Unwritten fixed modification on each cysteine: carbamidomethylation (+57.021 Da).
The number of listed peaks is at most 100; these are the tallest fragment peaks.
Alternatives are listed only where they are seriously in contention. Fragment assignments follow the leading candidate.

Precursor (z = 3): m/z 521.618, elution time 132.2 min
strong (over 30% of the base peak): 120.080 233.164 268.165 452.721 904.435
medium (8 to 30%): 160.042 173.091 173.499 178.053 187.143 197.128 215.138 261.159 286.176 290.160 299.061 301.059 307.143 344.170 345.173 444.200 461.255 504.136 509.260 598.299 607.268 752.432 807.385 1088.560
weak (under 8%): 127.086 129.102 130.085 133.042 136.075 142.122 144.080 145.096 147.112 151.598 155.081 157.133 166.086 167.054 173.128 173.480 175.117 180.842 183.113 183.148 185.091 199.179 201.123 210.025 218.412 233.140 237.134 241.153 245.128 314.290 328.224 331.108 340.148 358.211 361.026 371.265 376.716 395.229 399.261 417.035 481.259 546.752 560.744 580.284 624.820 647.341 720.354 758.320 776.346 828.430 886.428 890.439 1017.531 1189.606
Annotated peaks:
147.11  y1+ +K
307.14  y2+ +C
444.20  y3+ +H
607.27  y4+ +Y
720.35  y5+ +I
807.39  y6+ +S
904.44  y7+ +P
452.72  y7++
1017.53  y8+ +L
509.26  y8++
1088.56  y9+ +A
1189.61  y10+ +T
261.16  b2+ +FI
129.10  y1-H2O+
130.09  y1-NH3+
886.43  y7-H2O+
233.16  a2+
145.10  int(TA-CO)
155.08  int(TA-H2O)
173.09  int(TA)
173.13  int(SI-CO)
183.11  int(SI-H2O)
185.09  int(PS)
187.14  int(IT-CO)
197.13  int(IT-H2O)
201.12  int(SI)
215.14  int(IT)
268.17  int(ITA-H2O)
286.18  int(ITA)
328.22  int(IIT)
399.26  int(IITA)
598.30  int(PSIYH)
120.08  immonium F
133.04  immonium C(cam)
136.08  immonium Y
Ranking:
  FIITALPSIYHCK	almost certain
Modifications: only the fixed ones
Elemental formula: C74H115N17O18S
Bond coverage: 11 of 12
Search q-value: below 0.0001
From protein: Thioredoxin-related transmembrane protein 1 (Tmx1, Q8VBT0)
Residues: 95-107
Organism: Mus musculus
Neutral mass: 1561.832 Da

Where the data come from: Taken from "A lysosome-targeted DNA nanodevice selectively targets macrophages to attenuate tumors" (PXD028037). Species sampled: Mus musculus. Digestion was done with trypsin. The instrument in this experiment was Orbitrap Fusion Lumos; ions were fragmented by HCD.